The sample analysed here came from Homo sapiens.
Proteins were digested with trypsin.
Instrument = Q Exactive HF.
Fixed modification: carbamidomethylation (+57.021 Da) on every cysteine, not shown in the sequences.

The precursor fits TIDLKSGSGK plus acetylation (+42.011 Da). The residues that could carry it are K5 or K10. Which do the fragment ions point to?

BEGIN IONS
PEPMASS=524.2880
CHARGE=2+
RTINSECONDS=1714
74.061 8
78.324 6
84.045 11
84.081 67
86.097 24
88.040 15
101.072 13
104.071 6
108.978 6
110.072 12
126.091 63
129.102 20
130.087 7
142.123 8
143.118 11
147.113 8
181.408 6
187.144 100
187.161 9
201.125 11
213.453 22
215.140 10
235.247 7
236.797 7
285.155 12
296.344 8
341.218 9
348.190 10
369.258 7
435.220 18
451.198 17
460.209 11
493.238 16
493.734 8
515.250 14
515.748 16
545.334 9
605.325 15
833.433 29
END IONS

The location is K5: TIDLK[Acetyl]SGSGK. The modification must be on K5, not on K10, to fit y1+ at 147.113, y4+ at 348.190 and y5+ at 435.220.

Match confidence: high
Assigned peaks:
m/z 74.061: a1+
m/z 84.081: imm. K-NH3
m/z 86.097: imm. L/I
m/z 88.040: imm. D
m/z 126.091: imm. K(ac)-NH3
m/z 129.102: y1-H2O+
m/z 130.087: y1-NH3+
m/z 143.118: imm. K(ac)
m/z 147.113: y1+
m/z 187.144: a2+
m/z 215.140: b2+
m/z 348.190: y4+
m/z 435.220: y5+
m/z 605.325: y6+
m/z 833.433: y8+